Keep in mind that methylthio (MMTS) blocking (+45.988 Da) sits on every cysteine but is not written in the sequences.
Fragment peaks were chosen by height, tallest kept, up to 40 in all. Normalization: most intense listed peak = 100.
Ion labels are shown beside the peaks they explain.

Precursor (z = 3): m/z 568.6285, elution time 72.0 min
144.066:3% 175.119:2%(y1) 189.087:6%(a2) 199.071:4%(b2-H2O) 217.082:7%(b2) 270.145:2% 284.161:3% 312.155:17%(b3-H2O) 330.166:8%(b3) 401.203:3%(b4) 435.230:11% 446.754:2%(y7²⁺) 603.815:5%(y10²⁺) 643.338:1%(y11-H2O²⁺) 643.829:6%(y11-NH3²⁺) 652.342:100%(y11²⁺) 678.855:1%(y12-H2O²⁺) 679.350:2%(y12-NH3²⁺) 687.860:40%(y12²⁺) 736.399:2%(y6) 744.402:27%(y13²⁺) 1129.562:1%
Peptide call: DTLAPGQERPYSTIR [99%]
Elemental formula: C73H118N22O25; Mass error: -0.1 ppm; Intensity explained: 92%; Cleavages seen: 7 of 14; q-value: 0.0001; Protein match: Proline-, glutamic acid- and leucine-rich protein 1 (Pelp1, Q9DBD5); Organism: Mus musculus; Neutral mass: 1702.864 Da; Residues the ladder does not order: D1-T2, G6-E8, P10-I14

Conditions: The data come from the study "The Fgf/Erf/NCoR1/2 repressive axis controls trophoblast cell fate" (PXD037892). Sample origin: Mus musculus. Experimental condition: strain: TSGFP trophoblast stem cell line; material: trophoblast stem cells; genotype: Tbl1x-3xFlag overexpression; treatment: PD0325901; dose: 3 µM; extract: anti-FLAG co-immunoprecipitation of nuclear extract, on-bead digest; method: Orbitrap Fusion Lumos. Digestion of the proteins employed trypsin. Method used for fragmentation: HCD.